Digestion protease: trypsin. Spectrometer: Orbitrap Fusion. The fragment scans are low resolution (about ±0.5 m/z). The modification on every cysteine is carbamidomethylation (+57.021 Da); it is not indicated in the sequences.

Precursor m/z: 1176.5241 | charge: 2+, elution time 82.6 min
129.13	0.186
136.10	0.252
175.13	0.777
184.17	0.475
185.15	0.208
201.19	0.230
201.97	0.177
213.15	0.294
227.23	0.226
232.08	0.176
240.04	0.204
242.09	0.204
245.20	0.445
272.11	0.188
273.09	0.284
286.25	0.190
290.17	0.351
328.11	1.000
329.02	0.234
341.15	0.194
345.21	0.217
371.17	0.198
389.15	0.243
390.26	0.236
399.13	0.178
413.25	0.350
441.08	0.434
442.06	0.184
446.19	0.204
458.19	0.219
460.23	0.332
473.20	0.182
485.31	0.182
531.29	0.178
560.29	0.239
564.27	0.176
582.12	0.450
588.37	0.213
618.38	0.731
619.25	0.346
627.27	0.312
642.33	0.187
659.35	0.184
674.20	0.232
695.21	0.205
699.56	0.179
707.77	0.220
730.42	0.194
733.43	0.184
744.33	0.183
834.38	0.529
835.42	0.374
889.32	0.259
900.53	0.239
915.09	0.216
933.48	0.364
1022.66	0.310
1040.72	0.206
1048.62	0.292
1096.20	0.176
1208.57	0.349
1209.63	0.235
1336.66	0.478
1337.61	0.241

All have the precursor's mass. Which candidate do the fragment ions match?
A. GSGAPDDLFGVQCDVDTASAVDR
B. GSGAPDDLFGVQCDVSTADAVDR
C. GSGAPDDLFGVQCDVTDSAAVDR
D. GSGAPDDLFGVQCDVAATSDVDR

It is C, GSGAPDDLFGVQCDVTDSAAVDR. Series b and y, matched ions: 14 for A, 13 for B, 16 for C and 12 for D.

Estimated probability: 99%
Peaks accounted for: y(1) (175.13) | b(3)-H2O (184.17) | y(2)-H2O (272.11) | b(4) (273.09) | y(2) (290.17) | y(3)-H2O (371.17) | y(3) (389.15) | y(4) (460.23) | b(6) (485.31) | y(5) (531.29) | y(6) (618.38) | y(6) isotope (619.25) | y(7) (733.43) | y(8) (834.38) | a(10) (889.32) | y(9) (933.48) | y(19)^2 (1040.72) | y(10) (1048.62) | y(11) (1208.57) | y(11) isotope (1209.63) | y(12) (1336.66) | y(12) isotope (1337.61)